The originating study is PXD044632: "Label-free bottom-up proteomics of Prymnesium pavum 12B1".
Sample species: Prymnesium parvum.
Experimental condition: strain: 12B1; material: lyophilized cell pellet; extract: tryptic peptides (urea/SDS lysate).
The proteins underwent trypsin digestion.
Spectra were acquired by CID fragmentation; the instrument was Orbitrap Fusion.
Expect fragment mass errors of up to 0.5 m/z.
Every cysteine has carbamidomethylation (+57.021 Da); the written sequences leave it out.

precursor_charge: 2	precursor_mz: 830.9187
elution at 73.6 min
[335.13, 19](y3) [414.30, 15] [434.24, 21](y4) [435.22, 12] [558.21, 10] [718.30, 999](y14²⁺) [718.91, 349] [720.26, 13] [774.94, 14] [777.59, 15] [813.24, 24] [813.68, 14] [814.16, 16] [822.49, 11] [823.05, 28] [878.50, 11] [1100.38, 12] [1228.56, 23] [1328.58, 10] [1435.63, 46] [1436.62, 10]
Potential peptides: {"ILPGCQDTGTAIVMGK": "weak, 60%"}
Precursor neutral mass: 1659.823 Da